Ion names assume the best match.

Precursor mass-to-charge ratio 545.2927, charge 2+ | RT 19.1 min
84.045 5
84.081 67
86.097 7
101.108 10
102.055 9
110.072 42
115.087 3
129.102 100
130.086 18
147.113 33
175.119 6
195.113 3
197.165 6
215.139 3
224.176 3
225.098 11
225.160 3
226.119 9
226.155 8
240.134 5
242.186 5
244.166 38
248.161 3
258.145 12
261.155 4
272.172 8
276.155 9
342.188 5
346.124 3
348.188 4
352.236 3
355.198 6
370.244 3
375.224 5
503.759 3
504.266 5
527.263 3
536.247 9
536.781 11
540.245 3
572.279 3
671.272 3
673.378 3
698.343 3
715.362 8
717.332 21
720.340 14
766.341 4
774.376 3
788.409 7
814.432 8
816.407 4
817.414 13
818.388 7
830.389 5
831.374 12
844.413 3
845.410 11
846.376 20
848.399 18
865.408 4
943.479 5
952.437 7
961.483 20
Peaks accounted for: 147.113 = y1 +K | 276.155 = y2 +E | 375.224 = y3 +V | 504.266 = y4 +E | 720.340 = y6 +SE | 848.399 = y7 +Q | 961.483 = y8 +L | 242.186 = b2 +KL | 370.244 = b3 +Q | 715.362 = b6 +SEE | 814.432 = b7 +V | 943.479 = b8 +E | 129.102 = y1-H2O | 130.086 = y1-NH3 | 258.145 = y2-H2O | 830.389 = y7-H2O | 831.374 = y7-NH3 | 224.176 = b2-H2O | 225.160 = b2-NH3 | 352.236 = b3-H2O | 101.108 = a1 | 536.781 = parent-NH3 2+ | 346.124 = internal SEE | 84.045 = imm(E-H2O) | 84.081 = imm(K-NH3) | 86.097 = imm(L/I) | 102.055 = imm(E)
Proposed sequence: KLQSEEVEK (very strong)
Share of listed intensity explained: 57%
Cleavages seen: 7 of 8
From protein: Calcium/calmodulin-dependent protein kinase type IV (Camk4, P08414)
Species: Mus musculus
Measured neutral mass: 1088.571 Da
Residues the ladder does not order: S4-E5

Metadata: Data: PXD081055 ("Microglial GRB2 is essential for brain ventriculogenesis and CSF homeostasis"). The sample analysed here came from Mus musculus. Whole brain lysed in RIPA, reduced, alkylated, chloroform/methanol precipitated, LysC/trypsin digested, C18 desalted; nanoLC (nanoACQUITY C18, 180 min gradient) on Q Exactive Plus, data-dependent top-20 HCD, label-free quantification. Sample conditions: material: whole brain; genotype: microglia-specific Grb2 knockout (Cx3cr1-Cre Grb2 fl/fl); health: hydrocephalus. Proteins were subjected to digestion with trypsin. Spectra from Q Exactive Plus, fragmentation method HCD.